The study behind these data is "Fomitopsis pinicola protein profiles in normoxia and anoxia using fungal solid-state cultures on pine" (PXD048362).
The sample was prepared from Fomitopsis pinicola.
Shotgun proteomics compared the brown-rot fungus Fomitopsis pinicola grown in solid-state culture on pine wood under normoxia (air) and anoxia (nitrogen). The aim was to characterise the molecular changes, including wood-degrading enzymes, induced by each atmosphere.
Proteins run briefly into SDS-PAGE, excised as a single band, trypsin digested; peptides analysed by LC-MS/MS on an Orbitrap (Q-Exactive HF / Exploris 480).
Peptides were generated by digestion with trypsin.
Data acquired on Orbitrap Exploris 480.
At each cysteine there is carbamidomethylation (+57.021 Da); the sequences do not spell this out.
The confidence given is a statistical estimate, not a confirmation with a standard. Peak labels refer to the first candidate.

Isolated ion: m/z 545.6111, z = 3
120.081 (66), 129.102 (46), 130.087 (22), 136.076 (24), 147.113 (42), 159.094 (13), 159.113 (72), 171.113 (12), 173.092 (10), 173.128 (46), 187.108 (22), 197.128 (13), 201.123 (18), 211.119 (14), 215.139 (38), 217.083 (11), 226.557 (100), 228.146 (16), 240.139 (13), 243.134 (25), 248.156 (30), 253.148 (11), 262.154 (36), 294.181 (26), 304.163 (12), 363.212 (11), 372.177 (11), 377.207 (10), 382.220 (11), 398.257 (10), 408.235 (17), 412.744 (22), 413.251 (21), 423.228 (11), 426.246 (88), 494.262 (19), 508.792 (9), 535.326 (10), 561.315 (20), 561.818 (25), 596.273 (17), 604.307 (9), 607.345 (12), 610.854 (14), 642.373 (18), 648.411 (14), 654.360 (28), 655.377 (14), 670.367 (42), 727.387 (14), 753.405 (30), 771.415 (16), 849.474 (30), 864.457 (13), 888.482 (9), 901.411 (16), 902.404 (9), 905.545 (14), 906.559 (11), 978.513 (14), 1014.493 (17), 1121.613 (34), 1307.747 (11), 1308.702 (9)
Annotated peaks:
120.081 → immonium F
136.076 → immonium Y
304.163 → y2
372.177 → y5++
596.273 → y4
604.307 → b5-NH3
901.411 → y7
1014.493 → y8
Proposed peptide: QLEIHLGTFYEER
Match confidence: fairly high
Molecular formula: C74H111N19O23
Mass error: +0.9 ppm
Intensity explained: 12%
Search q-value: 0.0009
Apparently also in the isolation window: LEELIAFEK (2+), giving y1 147.113, b2 243.134, y3 423.228, y4 494.262, y5 607.345, y7 849.474